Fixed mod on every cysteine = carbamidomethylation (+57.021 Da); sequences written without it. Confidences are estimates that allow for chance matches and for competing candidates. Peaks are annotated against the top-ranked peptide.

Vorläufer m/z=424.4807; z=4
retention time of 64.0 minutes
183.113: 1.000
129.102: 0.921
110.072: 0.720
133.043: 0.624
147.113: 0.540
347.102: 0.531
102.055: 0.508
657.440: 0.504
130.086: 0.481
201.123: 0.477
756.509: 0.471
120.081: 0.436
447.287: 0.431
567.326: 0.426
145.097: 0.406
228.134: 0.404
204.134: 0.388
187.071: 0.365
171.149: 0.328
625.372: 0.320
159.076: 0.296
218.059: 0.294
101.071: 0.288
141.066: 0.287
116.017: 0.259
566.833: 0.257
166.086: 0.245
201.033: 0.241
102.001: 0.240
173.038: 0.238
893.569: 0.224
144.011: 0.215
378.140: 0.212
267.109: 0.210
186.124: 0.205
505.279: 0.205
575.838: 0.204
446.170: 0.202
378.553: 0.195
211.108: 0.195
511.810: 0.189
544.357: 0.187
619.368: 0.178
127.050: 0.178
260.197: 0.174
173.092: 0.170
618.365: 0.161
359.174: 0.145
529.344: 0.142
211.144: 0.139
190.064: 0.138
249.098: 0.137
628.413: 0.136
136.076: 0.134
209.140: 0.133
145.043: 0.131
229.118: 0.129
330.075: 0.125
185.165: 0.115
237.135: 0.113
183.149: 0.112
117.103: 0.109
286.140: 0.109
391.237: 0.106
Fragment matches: 147.11 is y1, 204.13 is y2, 544.36 is y5, 657.44 is y6, 756.51 is y7, 893.57 is y8, 447.29 is y8 2+, 511.81 is y9 2+, 575.84 is y10 2+, 625.37 is y11 2+, 218.06 is b2, 347.10 is b3, 446.17 is b4, 129.10 is y1-H2O, 130.09 is y1-NH3, 186.12 is y2-H2O, 566.83 is y10-H2O 2+, 567.33 is y10-NH3 2+, 133.04 is a1, 190.06 is a2, 286.14 is GEV internal, 101.07 is imm. Q, 102.06 is imm. E, 110.07 is imm. H
Proposed sequence: CGEVVQEHVIRALGK - 99%
Matched intensity: 50%
Cleavages seen: 11 of 14
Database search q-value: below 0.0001
From protein: Filamin-binding LIM protein 1 (Fblim1, Q71FD7)
Order not fixed by the main ion series: C1-G2, R11-L13

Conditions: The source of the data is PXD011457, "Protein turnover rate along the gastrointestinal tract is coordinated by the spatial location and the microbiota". The sample is from Mus musculus. Protein cleavage by trypsin. The fragmentation method was HCD.